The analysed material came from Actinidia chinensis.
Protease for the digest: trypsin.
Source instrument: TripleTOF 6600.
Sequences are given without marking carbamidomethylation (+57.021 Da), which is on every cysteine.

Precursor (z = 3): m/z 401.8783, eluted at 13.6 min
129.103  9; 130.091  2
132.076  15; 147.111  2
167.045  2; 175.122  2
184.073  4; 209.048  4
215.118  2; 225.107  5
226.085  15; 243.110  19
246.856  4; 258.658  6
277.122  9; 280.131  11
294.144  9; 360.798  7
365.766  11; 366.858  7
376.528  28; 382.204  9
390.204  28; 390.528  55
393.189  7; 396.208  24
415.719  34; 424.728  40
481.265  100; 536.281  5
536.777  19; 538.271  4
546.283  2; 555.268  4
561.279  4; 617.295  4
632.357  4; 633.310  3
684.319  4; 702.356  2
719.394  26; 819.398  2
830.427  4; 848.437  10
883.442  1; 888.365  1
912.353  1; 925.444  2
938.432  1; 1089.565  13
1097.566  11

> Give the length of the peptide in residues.
The peptide is 10 residues long.

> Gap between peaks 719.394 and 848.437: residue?
Measured gap 129.043 versus residue mass 129.043: a match to glutamate (E).

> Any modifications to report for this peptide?
No modifications to list.

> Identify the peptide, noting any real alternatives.
- NQIESEKVEK: 0.99

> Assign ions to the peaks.
481.265	y8++
424.728	y7++
415.719	y7-H2O++
719.394	y6
396.208	parent-NH3+++
243.110	b2
536.777	y9-NH3++
226.085	b2-NH3
1089.565	y9
848.437	y7
129.103	y1-H2O
536.281	y9-H2O++
632.357	y5
830.427	y7-H2O
147.111	y1
215.118	a2
702.356	y6-NH3

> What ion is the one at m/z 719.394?
That peak, m/z 719.394, is y6: the last 6 residues (SEKVEK), charge 1+.

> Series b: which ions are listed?
b2.